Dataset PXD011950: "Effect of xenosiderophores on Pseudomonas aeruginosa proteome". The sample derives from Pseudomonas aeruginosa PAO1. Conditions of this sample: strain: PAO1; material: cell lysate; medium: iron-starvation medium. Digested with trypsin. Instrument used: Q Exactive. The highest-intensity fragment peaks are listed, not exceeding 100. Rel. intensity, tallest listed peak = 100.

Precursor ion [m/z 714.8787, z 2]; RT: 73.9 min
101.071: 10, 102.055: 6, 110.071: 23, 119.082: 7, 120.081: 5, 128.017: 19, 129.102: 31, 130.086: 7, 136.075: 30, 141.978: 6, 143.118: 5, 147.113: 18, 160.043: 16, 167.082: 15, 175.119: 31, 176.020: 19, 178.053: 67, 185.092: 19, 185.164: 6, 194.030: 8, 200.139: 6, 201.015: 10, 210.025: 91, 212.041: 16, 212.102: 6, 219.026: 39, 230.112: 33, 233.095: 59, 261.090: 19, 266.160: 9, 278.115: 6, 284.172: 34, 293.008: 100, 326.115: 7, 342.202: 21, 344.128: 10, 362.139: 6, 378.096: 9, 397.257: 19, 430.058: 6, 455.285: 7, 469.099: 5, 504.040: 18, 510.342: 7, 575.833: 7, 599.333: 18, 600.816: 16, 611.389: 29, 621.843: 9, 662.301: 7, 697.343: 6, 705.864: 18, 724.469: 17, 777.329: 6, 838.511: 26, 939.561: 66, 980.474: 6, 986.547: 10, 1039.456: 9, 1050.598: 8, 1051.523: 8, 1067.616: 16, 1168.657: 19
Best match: EMTQTNLTLLHK
Conf.: very high, 99%
Modified residues: none
Elemental formula: C61H105N17O20S
Precursor mass error: -1.0 ppm
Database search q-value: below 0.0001
Observed mass: 1427.743 Da
Residues the ladder does not order: E1-M2
Peak annotations: 101.071 (imm Q), 102.055 (a1), 110.071 (imm H), 129.102 (y1-H2O), 130.086 (y1-NH3), 147.113 (y1), 233.095 (a2), 261.090 (b2), 266.160 (y2-H2O), 284.172 (y2), 344.128 (b3-H2O), 362.139 (b3), 397.257 (y3), 510.342 (y4), 575.833 (y10-H2O^2), 611.389 (y5), 705.864 (p-H2O^2), 724.469 (y6), 838.511 (y7), 939.561 (y8), 1050.598 (y9-NH3), 1067.616 (y9), 1168.657 (y10)